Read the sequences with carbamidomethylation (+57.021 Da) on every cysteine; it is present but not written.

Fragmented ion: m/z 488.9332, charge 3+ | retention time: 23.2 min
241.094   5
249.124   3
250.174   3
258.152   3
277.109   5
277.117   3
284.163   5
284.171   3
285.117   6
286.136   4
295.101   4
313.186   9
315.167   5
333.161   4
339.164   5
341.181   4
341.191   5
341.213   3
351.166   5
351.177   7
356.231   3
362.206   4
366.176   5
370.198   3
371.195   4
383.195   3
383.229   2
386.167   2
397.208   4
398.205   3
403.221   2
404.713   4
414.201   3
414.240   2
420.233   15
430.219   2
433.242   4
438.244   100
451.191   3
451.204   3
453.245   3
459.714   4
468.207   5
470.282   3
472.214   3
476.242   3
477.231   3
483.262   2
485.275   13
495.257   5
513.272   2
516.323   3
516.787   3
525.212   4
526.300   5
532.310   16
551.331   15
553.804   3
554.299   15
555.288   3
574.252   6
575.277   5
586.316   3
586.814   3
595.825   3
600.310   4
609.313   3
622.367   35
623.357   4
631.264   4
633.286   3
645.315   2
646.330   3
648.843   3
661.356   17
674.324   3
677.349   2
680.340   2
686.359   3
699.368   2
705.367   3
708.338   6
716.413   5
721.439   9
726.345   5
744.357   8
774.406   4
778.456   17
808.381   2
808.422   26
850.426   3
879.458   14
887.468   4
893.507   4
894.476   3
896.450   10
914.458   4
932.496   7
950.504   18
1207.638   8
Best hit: LGSTGVGN(+0.98)GVAIPHGK, firm
Modified residues: deamidation on N8
Precursor mass error: +3.1 ppm
Share of listed intensity explained: 45%
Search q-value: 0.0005
Order taken from the database: L1-S3, G5-V6, G7-N8, H14-K16
Annotation:
341.191,y3 +HGK
438.244,y4 +P
551.331,y5 +I
622.367,y6 +A
721.439,y7 +V
778.456,y8 +G
950.504,y10 +GN(+0.98)
553.804,y12(2+) +GV
1207.638,y13 +T
403.221,y13(3+)
744.357,b9
914.458,b11 +VA
420.233,y4-H2O
516.787,y11-NH3(2+)
341.181,b4-H2O
398.205,b5-H2O
554.299,b7-H2O
726.345,b9-H2O
896.450,b11-H2O
483.262,p-NH3(3+)
315.167,int. TGVG

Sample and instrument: Biological source: Brucella abortus. Digested with trypsin. Spectra were acquired on timsTOF Pro.